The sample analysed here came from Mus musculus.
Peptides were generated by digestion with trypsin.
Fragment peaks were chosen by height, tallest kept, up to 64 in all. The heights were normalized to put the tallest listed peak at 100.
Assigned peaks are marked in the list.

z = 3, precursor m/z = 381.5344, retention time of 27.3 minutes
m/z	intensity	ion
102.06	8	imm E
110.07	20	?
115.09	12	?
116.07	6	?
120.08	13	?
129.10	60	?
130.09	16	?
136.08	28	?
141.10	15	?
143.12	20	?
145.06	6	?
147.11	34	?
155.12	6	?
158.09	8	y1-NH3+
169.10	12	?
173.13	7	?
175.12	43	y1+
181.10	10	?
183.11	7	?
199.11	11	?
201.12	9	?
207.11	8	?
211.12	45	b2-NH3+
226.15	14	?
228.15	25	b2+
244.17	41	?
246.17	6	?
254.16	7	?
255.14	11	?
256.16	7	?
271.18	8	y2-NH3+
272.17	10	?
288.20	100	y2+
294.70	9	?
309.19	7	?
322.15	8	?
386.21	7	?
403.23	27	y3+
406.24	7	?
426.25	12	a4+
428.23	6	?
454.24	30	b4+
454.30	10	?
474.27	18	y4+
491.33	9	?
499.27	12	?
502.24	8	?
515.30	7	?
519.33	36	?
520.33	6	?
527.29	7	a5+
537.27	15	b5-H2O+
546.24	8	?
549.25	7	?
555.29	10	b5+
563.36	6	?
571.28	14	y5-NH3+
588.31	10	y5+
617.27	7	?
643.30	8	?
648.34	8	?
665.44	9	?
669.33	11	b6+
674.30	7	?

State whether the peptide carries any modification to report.
No, there is none to report.

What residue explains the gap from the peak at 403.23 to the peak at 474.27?
The gap amounts to 71.04; the matching residue is alanine (A) at residue mass 71.04.

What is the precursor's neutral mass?
Subtract 1.00728 from the m/z and multiply the result by 3: 1141.581 Da.

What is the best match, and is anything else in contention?
ARPETNADLR [99%]

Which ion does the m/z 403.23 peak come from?
The identity of the m/z 403.23 peak is y3+: the last 3 residues (DLR), charge 1+.

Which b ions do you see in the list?
b2, b4, b5 and b6.

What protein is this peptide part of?
Nectin-2 (Nectin2, P32507), residues 103 to 112.

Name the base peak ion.
The identity of the m/z 288.20 peak is y2+: the last 2 residues (LR), charge 1+.